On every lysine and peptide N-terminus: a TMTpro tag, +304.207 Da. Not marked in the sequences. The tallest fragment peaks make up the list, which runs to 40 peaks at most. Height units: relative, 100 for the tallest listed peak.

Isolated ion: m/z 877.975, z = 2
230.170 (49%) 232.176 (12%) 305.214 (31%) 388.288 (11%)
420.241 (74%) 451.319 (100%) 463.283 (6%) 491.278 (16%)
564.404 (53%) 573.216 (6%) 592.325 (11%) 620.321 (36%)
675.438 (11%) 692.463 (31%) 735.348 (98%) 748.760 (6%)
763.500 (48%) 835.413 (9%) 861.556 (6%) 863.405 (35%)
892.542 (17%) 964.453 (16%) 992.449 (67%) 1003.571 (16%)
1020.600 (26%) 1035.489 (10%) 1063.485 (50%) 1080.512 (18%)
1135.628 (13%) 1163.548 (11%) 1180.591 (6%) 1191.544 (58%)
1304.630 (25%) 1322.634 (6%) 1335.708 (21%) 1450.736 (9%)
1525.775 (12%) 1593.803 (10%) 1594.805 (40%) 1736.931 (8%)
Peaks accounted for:
mz,ion
305.21,intact tag
420.24,b1
451.32,y1
463.28,a2
491.28,b2
564.40,y2
592.33,a3
620.32,b3
675.44,y3-NH3
692.46,y3
735.35,b4
763.50,y4
835.41,a5
863.41,b5
892.54,y5
964.45,a6
992.45,b6
1003.57,y6-NH3
1020.60,y6
1035.49,a7
1063.49,b7
1135.63,y7
1163.55,a8
1191.54,b8
1304.63,b9
1335.71,y9
Likeliest peptide: DAEDQEAQLK
How sure: 0.99
PTMs: only the fixed ones
Molecular formula: C62[13C]14H125N15[15N]4O27
Calculated mass: 1753.9343 Da
Backbone bonds with an ion: 9 of 9
From protein: Nuclear migration protein nudC (Nudc, O35685)
Protein positions: 124-133
Organism: Mus musculus
Observed mass: 1753.935 Da
Order not fixed by the main ion series: none

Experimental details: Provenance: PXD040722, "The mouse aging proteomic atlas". Source species: Mus musculus. The protein sample was treated with trypsin for digestion. Mass spectrometer: Orbitrap Fusion Lumos.